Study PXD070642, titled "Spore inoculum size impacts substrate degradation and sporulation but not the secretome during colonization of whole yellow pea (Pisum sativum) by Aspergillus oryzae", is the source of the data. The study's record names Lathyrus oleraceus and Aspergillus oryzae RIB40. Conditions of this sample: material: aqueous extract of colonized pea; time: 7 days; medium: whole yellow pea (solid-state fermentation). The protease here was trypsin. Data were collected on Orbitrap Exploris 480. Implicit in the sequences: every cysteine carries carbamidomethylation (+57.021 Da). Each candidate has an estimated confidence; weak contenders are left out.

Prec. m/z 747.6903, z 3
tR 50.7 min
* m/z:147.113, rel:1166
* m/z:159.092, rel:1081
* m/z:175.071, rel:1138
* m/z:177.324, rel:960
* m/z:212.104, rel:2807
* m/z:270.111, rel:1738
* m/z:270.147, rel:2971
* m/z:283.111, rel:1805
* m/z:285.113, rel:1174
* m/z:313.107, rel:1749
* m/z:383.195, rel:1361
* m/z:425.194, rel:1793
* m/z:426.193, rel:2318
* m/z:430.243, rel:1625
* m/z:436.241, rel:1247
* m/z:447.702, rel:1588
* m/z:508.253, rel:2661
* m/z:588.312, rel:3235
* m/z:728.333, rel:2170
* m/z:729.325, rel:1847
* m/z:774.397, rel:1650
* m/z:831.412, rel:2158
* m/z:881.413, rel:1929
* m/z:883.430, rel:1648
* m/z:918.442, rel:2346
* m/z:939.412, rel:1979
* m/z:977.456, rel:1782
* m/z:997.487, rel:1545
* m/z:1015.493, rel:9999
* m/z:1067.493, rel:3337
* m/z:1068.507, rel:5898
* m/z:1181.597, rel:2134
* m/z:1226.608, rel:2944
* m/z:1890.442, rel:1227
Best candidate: SSIPGDISSGNPNPSGWGTPSAR
Match probability: 0.90
Formula: C94H145N29O35
Mass error: +1.5 ppm
Backbone bonds with an ion: 9 of 22
Residues the ladder does not order: P4-N11, P12-N13, G18-T19, P20-R23
Annotated peaks: 430.24 [y4], 588.31 [y6], 774.40 [y7], 831.41 [y8], 918.44 [y9], 1015.49 [y10], 508.25 [y10^2+], 1226.61 [y12], 977.46 [y20^2+], 175.07 [b2], 997.49 [y10-18], 1068.51 [y22-18^2+], 270.15 [b3-18], 212.10 [NP internal], 270.11 [PGD internal], 383.20 [IPGD internal], 159.09 [immonium W]